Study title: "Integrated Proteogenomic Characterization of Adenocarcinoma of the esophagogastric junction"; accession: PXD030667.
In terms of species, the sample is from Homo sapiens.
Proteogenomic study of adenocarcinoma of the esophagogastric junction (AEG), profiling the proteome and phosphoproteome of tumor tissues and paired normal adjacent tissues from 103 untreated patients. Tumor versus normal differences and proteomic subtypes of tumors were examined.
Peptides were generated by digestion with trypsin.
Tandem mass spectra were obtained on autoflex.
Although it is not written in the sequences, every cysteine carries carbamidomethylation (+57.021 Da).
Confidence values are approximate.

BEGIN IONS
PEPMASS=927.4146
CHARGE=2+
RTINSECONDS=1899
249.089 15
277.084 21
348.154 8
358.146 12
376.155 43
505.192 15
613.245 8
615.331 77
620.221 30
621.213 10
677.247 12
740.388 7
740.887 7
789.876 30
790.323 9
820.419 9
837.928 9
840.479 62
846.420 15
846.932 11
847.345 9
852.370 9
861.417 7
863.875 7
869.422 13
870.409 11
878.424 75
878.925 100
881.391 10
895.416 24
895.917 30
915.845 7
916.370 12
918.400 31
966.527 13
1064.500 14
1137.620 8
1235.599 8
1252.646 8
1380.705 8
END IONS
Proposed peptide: M(+15.99)EVEDGLGS(+79.97)PKPEEIK
Confidence in the match: 99%
PTMs: oxidation on M1 and phosphorylation on S9 | Chemical formula: C75H125N18O32PS | Monoisotopic mass: 1852.8166 Da | Error: -1.0 ppm | Cleavages seen: 9 of 15 | Protein match: Mediator of RNA polymerase II transcription subunit 13-like (MED13L, Q71F56) | Protein's organism: Homo sapiens | Precursor neutral mass: 1852.815 Da | Stretches of unproven order: M1-E2, P10-K11, P12-K16
Annotated peaks: 249.089 (a2), 277.084 (b2), 348.154 (a3), 358.146 (b3-H2O), 376.155 (b3), 505.192 (b4), 613.245 (b6-CH4SO), 615.331 (y5), 620.221 (b5), 677.247 (b6), 740.388 (y14-H3PO4^2), 740.887 (y14-H3PO4^2 M+1), 790.323 (b7), 840.479 (y7), 847.345 (b8), 878.424 (precursor-H3PO4^2), 878.925 (precursor-H3PO4^2 M+1), 895.416 (precursor-CH4SO^2), 895.917 (precursor-CH4SO^2 M+1), 916.370 (b9-H3PO4), 918.400 (precursor-H2O^2), 966.527 (y9-H3PO4), 1064.500 (y9), 1380.705 (y13-H3PO4)